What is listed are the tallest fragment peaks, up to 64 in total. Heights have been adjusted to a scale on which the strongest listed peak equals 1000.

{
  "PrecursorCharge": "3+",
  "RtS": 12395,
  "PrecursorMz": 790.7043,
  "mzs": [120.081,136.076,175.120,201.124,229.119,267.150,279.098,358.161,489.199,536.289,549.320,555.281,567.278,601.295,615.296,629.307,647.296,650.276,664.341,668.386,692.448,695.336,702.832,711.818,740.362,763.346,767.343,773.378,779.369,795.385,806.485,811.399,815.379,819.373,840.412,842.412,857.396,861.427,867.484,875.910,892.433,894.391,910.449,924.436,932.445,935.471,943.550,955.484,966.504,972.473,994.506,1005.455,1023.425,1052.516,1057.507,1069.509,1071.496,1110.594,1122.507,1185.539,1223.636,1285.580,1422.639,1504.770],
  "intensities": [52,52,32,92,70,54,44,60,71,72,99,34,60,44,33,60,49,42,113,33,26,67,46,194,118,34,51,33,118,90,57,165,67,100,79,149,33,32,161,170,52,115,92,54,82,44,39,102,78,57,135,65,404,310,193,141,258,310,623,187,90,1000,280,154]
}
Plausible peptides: {"EVYDLLSQHYVEDDDNLFR": "very strong"}
Theoretical neutral mass: 2369.0812 Da
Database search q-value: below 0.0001
From protein: Glycylpeptide N-tetradecanoyltransferase (BN1205_039310, A0A125YVL3)
Location: 138-156
Species: Toxoplasma gondii
Ion assignments: y1 = 175.12 | y4 = 549.32 | y5 = 664.34 | y6 = 779.37 | y7 = 894.39 | y8 = 1023.43 | y9 = 1122.51 | y10 = 1285.58 | y11 = 1422.64 | y11++ = 711.82 | y13++ = 819.37 | y14++ = 875.91 | y15++ = 932.45 | y17++ = 1071.50 | b2 = 229.12 | y12-NH3++ = 767.34 | b4-H2O = 489.20 | a2 = 201.12 | YD internal = 279.10 | Imm-F = 120.08 | Imm-Y = 136.08
Probably mixed in: FGAFHSPALEDADFDGKPMVLVAGQYSTGK, charge 4, m/z 789.64; its peaks: y5 = 555.28 | b6 = 647.30 | y7 = 740.36 | y8 = 811.40 | b10 = 1057.51

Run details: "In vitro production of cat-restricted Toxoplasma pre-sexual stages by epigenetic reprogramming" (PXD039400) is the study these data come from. The study's record names Homo sapiens and Toxoplasma gondii RH. Sample details: strain: RH AP2XII-1 mAID / AP2XI-2 mAID; material: infected human foreskin fibroblast cells; genotype: AP2XII-1 and AP2XI-2 conditional double knockdown (auxin-inducible degron); treatment: indole-3-acetic acid (AP2 depletion); time: 48 h; medium: DMEM with 10% fetal bovine serum. enzyme=trypsin. Instrument of acquisition: Q Exactive HF.